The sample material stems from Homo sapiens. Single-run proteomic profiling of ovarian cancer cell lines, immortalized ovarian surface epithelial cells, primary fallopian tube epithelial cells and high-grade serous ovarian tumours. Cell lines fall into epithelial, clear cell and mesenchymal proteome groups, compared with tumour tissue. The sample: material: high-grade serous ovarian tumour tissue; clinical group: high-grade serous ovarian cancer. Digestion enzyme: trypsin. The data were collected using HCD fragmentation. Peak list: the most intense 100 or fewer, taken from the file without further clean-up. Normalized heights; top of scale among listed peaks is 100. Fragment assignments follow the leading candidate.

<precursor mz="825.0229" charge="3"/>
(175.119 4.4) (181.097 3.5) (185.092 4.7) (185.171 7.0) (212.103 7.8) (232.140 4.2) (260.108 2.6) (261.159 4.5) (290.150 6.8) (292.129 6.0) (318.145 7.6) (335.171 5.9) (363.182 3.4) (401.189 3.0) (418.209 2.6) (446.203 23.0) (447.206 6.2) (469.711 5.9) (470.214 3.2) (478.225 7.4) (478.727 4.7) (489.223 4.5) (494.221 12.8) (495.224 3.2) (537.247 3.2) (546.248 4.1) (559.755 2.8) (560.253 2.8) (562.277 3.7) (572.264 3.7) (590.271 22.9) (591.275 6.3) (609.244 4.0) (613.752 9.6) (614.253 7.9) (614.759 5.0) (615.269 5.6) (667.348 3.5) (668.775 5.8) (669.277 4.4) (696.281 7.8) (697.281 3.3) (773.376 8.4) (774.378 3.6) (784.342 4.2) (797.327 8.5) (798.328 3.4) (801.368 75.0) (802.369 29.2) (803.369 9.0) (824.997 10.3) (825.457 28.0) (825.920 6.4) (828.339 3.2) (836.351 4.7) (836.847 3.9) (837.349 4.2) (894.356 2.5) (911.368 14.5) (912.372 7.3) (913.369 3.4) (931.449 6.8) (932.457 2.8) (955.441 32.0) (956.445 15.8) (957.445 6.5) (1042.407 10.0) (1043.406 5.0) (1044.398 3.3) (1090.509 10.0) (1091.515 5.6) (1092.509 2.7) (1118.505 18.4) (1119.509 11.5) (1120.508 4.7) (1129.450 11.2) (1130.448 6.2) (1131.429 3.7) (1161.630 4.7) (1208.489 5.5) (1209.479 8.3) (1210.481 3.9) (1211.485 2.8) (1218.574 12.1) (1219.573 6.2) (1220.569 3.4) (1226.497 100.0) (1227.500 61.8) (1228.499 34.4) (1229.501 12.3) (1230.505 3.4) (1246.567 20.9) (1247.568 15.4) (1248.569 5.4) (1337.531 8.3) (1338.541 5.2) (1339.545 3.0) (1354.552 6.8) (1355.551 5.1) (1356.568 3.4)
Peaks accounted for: y1 (175.12) | int PS (185.09) | int PN (212.10) | y2 (232.14) | int YQ (292.13) | int PGY (318.15) | y3 (363.18) | b7 2+ (401.19) | int PGYQ (446.20) | int PGYQ 13C (447.21) | b9-NH3 2+ (469.71) | b9-NH3 2+ 13C (470.21) | b9 2+ (478.23) | b9 2+ 13C (478.73) | b4 (489.22) | y4 (494.22) | y4 13C (495.22) | b10 2+ (559.76) | b10 2+ 13C (560.25) | a5 (562.28) | b5-H2O (572.26) | b5 (590.27) | b5 13C (591.28) | y5 (609.24) | y11 2+ (613.75) | y11 2+ 13C (614.25) | y11 2+ 13C2 (614.76) | b11-NH3 2+ (615.27) | y12-H2O 2+ (668.78) | y12-H2O 2+ 13C (669.28) | y6 (696.28) | y6 13C (697.28) | a7 (773.38) | a7 13C (774.38) | b7-NH3 (784.34) | y7 (797.33) | y7 13C (798.33) | b7 (801.37) | b7 13C (802.37) | b7 13C2 (803.37) | y15 2+ (836.35) | y15 2+ 13C (836.85) | y15 2+ 13C2 (837.35) | y8 (911.37) | y8 13C (912.37) | y8 13C2 (913.37) | b9 (955.44) | b9 13C (956.45) | b9 13C2 (957.45) | y9 (1042.41) | y9 13C (1043.41) | a10 (1090.51) | a10 13C (1091.52) | a10 13C2 (1092.51) | b10 (1118.51) | b10 13C (1119.51) | b10 13C2 (1120.51) | y10 (1129.45) | y10 13C (1130.45) | y11-H2O (1208.49) | y11-NH3 (1209.48) | y11-NH3 13C (1210.48) | y11-NH3 13C2 (1211.49) | a11 (1218.57) | a11 13C (1219.57) | a11 13C2 (1220.57) | y11 (1226.50) | y11 13C (1227.50) | y11 13C2 (1228.50) | y11 13C3 (1229.50) | b11 (1246.57) | b11 13C (1247.57) | b11 13C2 (1248.57) | y12-NH3 (1337.53) | y12-NH3 13C (1338.54) | y12-NH3 13C2 (1339.55) | y12 (1354.55) | y12 13C (1355.55)
Potential peptides:
  RNSMTPNPGYQPSMNTSDMMGR at M+1 - strong
Modifications: none
Monoisotopic mass: 2471.0450 Da
Matched intensity: 87%
Neutral mass: 2472.047 Da (M+1 peak)
Order not shown by the fragments: R1-M4, P6-N7, P8-G9